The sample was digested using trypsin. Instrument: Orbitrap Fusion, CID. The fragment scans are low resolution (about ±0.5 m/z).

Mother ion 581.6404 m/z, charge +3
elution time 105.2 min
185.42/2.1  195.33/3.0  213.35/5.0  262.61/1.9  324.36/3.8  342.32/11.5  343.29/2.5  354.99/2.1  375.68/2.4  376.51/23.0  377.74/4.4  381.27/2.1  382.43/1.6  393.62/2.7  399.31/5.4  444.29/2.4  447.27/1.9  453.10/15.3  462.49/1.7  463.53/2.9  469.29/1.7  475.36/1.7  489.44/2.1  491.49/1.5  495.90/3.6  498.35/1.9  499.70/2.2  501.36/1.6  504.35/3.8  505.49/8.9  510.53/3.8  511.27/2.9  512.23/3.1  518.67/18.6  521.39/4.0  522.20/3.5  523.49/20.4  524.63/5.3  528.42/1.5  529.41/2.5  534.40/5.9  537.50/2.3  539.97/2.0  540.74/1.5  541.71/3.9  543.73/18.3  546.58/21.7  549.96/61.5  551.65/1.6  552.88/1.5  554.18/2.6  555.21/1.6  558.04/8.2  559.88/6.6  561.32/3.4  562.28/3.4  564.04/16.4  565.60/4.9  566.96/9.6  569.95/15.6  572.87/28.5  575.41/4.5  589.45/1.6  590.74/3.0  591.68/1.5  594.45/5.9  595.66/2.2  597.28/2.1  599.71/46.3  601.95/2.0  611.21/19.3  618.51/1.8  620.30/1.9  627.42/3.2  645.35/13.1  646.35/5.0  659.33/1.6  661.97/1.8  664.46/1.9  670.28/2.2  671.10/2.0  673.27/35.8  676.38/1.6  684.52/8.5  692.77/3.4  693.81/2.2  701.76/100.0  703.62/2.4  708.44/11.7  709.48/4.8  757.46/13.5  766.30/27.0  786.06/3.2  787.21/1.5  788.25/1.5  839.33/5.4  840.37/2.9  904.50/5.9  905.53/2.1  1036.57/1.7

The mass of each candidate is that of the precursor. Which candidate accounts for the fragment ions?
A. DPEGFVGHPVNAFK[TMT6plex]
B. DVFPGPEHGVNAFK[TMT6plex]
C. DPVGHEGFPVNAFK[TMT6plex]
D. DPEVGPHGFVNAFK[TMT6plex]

Option A: DPEGFVGHPVNAFK[TMT6plex]. b and y ions that find a matching peak: 24 for A, 12 for B, 17 for C and 16 for D.

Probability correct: 99%
Peaks accounted for: b2 213.35, b3 342.32, y1 376.51, b4-H2O 381.27, b4 399.31, y6^2 453.10, y2-H2O 505.49, b10^2 518.67, y2 523.49, y2+i 524.63, y13^3 543.73, b5 546.58, y8^2 549.96, y3 594.45, y9^2 599.71, b12^2 611.21, b6-H2O 627.42, b6 645.35, b6+i 646.35, y10^2 673.27, b13^2 or b7-H2O 684.52, y11^2 701.76, y4 708.44, y4+i 709.48, y12^2 766.30